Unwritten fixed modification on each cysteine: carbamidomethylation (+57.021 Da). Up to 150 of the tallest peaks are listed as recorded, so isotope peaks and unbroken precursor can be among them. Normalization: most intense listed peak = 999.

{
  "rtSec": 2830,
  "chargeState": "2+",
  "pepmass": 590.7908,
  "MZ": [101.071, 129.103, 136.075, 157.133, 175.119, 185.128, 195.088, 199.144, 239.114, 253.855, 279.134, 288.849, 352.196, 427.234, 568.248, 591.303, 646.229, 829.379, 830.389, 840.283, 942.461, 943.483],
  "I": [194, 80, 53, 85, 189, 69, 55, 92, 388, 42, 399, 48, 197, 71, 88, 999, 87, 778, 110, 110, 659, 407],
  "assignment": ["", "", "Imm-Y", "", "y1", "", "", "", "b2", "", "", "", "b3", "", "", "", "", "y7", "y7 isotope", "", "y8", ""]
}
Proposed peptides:
1. THLYVGGYDR, probable, 90%
Mods: none; Formula: C53H77N15O16; Calculated mass: 1179.5673 Da; Explained intensity: 46%; Cleavages seen: 3 of 9; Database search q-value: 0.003; Precursor neutral mass: 1179.567 Da; Stretches of unproven order: T1-H2, Y4-D9

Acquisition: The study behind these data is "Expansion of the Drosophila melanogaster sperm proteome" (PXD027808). Sampled organism(s): Drosophila melanogaster. Conditions of this sample: strain: w1118; material: sperm from seminal vesicles; time: 7 days old; medium: cornmeal medium. Cleavage enzyme: trypsin. Source instrument: Q Exactive.